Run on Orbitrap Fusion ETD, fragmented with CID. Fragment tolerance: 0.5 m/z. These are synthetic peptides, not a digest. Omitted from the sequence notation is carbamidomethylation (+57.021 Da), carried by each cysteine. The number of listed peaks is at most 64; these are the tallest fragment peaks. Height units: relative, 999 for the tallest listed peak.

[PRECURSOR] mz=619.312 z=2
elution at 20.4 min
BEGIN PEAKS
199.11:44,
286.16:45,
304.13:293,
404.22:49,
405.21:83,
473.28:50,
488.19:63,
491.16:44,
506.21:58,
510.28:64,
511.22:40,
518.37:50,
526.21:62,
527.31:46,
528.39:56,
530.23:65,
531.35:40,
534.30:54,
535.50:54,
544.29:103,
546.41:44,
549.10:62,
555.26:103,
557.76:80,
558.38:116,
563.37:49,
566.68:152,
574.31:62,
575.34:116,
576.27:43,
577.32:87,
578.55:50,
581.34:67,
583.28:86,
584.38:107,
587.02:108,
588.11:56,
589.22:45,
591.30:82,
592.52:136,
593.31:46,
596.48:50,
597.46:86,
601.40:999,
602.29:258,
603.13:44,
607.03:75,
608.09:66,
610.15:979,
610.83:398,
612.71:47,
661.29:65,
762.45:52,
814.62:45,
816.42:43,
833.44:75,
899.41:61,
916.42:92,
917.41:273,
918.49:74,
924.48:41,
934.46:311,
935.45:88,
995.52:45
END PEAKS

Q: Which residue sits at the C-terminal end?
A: Serine, written S.

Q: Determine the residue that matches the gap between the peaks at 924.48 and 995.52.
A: Taking the difference yields 71.04, in agreement with alanine (A), residue mass 71.04.

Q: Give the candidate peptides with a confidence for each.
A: QNAPHITATPTS
Est. probability: 99%

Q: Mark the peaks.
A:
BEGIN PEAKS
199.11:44 unassigned,
286.16:45 unassigned,
304.13:293 y3,
404.22:49 unassigned,
405.21:83 y4,
473.28:50 unassigned,
488.19:63 unassigned,
491.16:44 unassigned,
506.21:58 unassigned,
510.28:64 unassigned,
511.22:40 unassigned,
518.37:50 unassigned,
526.21:62 unassigned,
527.31:46 unassigned,
528.39:56 unassigned,
530.23:65 b5-18,
531.35:40 unassigned,
534.30:54 unassigned,
535.50:54 unassigned,
544.29:103 unassigned,
546.41:44 unassigned,
549.10:62 unassigned,
555.26:103 y11^2,
557.76:80 unassigned,
558.38:116 unassigned,
563.37:49 unassigned,
566.68:152 unassigned,
574.31:62 unassigned,
575.34:116 unassigned,
576.27:43 unassigned,
577.32:87 y6,
578.55:50 unassigned,
581.34:67 unassigned,
583.28:86 unassigned,
584.38:107 unassigned,
587.02:108 unassigned,
588.11:56 unassigned,
589.22:45 unassigned,
591.30:82 unassigned,
592.52:136 unassigned,
593.31:46 unassigned,
596.48:50 unassigned,
597.46:86 unassigned,
601.40:999 unassigned,
602.29:258 unassigned,
603.13:44 unassigned,
607.03:75 unassigned,
608.09:66 unassigned,
610.15:979 precursor-18^2,
610.83:398 unassigned,
612.71:47 unassigned,
661.29:65 b6,
762.45:52 b7,
814.62:45 unassigned,
816.42:43 b8-17,
833.44:75 b8,
899.41:61 unassigned,
916.42:92 b9-18,
917.41:273 b9-17,
918.49:74 b9-17 M+1,
924.48:41 y9,
934.46:311 b9,
935.45:88 b9 M+1,
995.52:45 y10
END PEAKS

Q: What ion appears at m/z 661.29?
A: The ion b6 gives the peak at m/z 661.29; it corresponds to the first 6 residues (QNAPHI), charge 1+.

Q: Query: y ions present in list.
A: y3, y4, y6, y9, y10 and y11.

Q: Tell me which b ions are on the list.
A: b6, b7, b8 and b9.